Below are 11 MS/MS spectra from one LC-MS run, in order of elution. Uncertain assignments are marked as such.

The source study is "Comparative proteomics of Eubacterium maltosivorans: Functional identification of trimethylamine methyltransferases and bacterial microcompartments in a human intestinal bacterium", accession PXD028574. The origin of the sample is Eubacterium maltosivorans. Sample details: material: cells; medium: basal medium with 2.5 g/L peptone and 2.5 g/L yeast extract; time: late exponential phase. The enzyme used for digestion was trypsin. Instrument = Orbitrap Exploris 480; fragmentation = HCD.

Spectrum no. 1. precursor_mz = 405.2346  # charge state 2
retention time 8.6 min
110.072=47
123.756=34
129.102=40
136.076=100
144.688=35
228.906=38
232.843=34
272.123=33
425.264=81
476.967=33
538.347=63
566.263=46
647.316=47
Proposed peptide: GDVLLHR (0.70)
Marked peaks: 110.072 [imm(H)], 272.123 [b3], 425.264 [y3], 538.347 [y4]

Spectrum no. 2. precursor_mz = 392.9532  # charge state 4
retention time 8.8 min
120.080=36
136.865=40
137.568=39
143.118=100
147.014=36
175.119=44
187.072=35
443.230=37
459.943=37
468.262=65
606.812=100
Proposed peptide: AVADNYHRPADIAR (0.90)
Modified residues: none | Elemental formula: C67H105N23O21 | Share of listed intensity explained: 67% | Cleavages seen: 4 of 13
Marked peaks: 143.118 [a2], 175.119 [y1], 187.072 [internal-AD], 443.230 [y11+++], 468.262 [y8++], 606.812 [y10++]

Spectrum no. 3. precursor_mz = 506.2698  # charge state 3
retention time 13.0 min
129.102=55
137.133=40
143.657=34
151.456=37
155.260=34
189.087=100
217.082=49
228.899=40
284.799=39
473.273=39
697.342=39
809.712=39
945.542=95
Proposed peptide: SENQLSAGVLEKNK (0.60)
Marked peaks: 129.102 [y1-H2O], 189.087 [a2], 217.082 [b2], 473.273 [y9++], 945.542 [y9]

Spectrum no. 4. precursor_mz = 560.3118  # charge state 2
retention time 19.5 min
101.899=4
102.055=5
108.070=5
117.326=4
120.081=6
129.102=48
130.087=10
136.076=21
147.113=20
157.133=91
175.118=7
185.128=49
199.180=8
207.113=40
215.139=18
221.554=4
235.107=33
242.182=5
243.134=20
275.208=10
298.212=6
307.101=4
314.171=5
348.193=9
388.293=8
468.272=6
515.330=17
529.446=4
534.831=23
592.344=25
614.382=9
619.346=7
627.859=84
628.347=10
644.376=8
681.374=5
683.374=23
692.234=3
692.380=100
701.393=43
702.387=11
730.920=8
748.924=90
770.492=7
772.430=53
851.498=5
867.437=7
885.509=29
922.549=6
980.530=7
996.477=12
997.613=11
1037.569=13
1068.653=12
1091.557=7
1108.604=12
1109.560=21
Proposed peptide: AYLAGEGIAVR (0.99)
Modified residues: none | Elemental formula: C50H82N14O15 | Share of listed intensity explained: 24% | Cleavages seen: 6 of 10
Marked peaks: 102.055 [imm(E)], 136.076 [imm(Y)], 175.118 [y1], 207.113 [a2], 235.107 [b2], 348.193 [b3], 515.330 [y5], 644.376 [y6], 701.393 [y7], 772.430 [y8], 885.509 [y9]
Looks chimeric with: ALLEADANLRPELKK (3+, m/z 560.99): 147.113 [y1], 185.128 [b2], 275.208 [y2], 298.212 [b3], 388.293 [y3], 614.382 [y5], 770.492 [y6], 997.613 [y8], 1068.653 [y9]

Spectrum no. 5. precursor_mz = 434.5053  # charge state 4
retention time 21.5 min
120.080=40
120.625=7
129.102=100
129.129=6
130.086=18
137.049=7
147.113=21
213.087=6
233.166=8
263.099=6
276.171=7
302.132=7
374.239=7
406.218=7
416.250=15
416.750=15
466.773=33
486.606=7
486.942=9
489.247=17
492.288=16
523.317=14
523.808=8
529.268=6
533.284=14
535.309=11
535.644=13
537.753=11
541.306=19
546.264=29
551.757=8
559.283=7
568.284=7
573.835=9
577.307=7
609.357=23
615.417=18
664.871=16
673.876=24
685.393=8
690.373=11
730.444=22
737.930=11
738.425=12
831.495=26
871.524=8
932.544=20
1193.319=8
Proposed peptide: IFKEATLTTDKLNIK (0.99)
Modified residues: none | Elemental formula: C79H135N19O24 | Share of listed intensity explained: 69% | Cleavages seen: 12 of 14
Marked peaks: 120.080 [imm(F)], 129.102 [y1-H2O], 130.086 [y1-NH3], 147.113 [y1], 233.166 [a2], 276.171 [internal-FK], 302.132 [internal-EAT], 374.239 [y3], 416.250 [y7++], 416.750 [y7++ isotope], 466.773 [y8++], 492.288 [y13+++], 523.317 [y9++], 541.306 [y14+++], 573.835 [y10++], 609.357 [y11++], 615.417 [y5], 664.871 [y12-H2O++], 673.876 [y12++], 690.373 [b6], 730.444 [y6], 737.930 [y13++], 831.495 [y7], 932.544 [y8]

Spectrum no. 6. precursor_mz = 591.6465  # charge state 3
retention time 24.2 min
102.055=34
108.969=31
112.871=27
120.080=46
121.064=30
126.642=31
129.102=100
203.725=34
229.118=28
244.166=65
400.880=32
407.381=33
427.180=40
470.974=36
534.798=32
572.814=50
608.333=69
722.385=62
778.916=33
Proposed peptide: ESLDLASGEKSAIDLPK (0.90)
Modified residues: none | Elemental formula: C76H129N19O29 | Share of listed intensity explained: 55% | Cleavages seen: 4 of 16
Marked peaks: 102.055 [a1], 129.102 [y1-H2O], 229.118 [internal-LD], 244.166 [y2], 427.180 [b4-H2O], 572.814 [y11++], 608.333 [y12++], 722.385 [y14++]

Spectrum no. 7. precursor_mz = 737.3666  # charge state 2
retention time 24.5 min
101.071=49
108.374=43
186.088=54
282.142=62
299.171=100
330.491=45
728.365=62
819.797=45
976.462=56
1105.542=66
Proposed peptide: QGLAGAGEWSELQK (0.60)
Marked peaks: 101.071 [a1], 186.088 [b2], 282.142 [b3-NH3], 299.171 [b3], 728.365 [parent-H2O++], 976.462 [y8]

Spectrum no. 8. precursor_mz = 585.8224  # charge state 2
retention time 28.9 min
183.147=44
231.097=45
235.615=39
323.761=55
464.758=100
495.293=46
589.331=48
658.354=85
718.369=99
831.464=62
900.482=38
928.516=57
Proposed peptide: ELPIEELTAR (0.90)
Modified residues: none | Elemental formula: C51H87N13O18 | Share of listed intensity explained: 51% | Cleavages seen: 4 of 9
Marked peaks: 464.758 [y8++], 589.331 [y5], 718.369 [y6], 831.464 [y7], 928.516 [y8]

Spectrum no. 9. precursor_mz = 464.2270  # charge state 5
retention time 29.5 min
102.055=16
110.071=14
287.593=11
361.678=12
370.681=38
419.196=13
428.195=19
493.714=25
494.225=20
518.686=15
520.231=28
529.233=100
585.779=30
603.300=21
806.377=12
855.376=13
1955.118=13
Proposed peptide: QFKSEDAVEIIAMDHSFHGR (0.90)
Modified residues: none | Elemental formula: C101H153N29O32S | Share of listed intensity explained: 86% | Cleavages seen: 7 of 19
Marked peaks: 102.055 [imm(E)], 110.071 [imm(H)], 361.678 [y6-H2O++], 370.681 [y6++], 419.196 [y7-H2O++], 428.195 [y7++], 493.714 [y8++], 520.231 [y9-H2O++], 529.233 [y9++], 585.779 [y10++], 603.300 [y5], 806.377 [b7], 855.376 [y7]

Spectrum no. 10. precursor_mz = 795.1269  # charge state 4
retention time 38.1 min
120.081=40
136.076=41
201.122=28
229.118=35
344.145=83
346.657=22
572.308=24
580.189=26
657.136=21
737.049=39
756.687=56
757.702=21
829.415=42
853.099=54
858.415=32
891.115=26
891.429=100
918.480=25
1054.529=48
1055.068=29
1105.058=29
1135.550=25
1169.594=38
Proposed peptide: LDDYDAFETGQVIKADMFEAGDKVDISGK (0.90)
Modified residues: none | Elemental formula: C139H213N33O50S | Share of listed intensity explained: 60% | Cleavages seen: 8 of 28
Marked peaks: 120.081 [imm(F)], 136.076 [imm(Y)], 201.122 [a2], 229.118 [b2], 344.145 [b3], 737.049 [y21+++], 891.115 [y25+++], 891.429 [b16++], 918.480 [y9], 1054.529 [y20++], 1105.058 [y21++], 1169.594 [y22++]

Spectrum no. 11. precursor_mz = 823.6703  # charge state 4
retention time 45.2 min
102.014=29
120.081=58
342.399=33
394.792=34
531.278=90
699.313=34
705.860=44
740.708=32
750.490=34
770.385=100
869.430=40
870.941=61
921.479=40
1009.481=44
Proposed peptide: DKFTIGIVDDVTFTSLEVTDNIHTVPEGTK (0.60)
Marked peaks: 120.081 [imm(F)], 531.278 [y5], 705.860 [y13++], 770.385 [y14++]